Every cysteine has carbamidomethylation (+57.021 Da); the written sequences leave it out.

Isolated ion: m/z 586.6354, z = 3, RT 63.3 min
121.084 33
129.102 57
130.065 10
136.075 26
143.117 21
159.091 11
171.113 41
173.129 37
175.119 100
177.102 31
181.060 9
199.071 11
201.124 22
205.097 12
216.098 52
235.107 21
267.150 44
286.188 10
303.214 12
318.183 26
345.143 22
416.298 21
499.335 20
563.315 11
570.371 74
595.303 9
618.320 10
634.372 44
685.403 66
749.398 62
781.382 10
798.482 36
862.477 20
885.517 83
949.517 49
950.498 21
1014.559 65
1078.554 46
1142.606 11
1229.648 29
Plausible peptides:
#1 LGFFSQESLDAM[Oxidation]IKR | very strong, 99%
Modified residues: oxidation on M12
Formula: C78H124N20O24S
Precursor mass error: +1.5 ppm
Bond coverage: 10 of 14
From protein: Malate dehydrogenase (mdh, A0A1I7NSB6)
Observed mass: 1756.884 Da
Order taken from the database: L1-G2, F4-Q6, A11-M12
Ions assigned:
| m/z | ion |
|---|---|
| 175.119 | y1 |
| 885.517 | y8-CH4SO |
| 570.371 | y5-CH4SO |
| 685.403 | y6-CH4SO |
| 1014.559 | y9-CH4SO |
| 749.398 | y6 |
| 949.517 | y8 |
| 1078.554 | y9 |
| 634.372 | y5 |
| 171.113 | b2 |
| 798.482 | y7-CH4SO |
| 1229.648 | y11-CH4SO |
| 318.183 | b3 |
| 345.143 | internal-SQE |
| 416.298 | y3 |
| 143.117 | a2 |
| 499.335 | y4-CH4SO |
| 862.477 | y7 |
| 303.214 | y2 |
| 286.188 | y2-NH3 |
| 595.303 | y10-NH3^2 |

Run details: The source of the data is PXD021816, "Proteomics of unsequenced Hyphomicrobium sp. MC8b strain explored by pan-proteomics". The sample was obtained from Hyphomicrobium sp. MC8b. Sample conditions: strain: MC8b; material: cells; medium: mineral minimal medium; time: exponential phase; genome: PRJEB40967. Proteolysis was carried out with trypsin. Recorded on Q Exactive HF.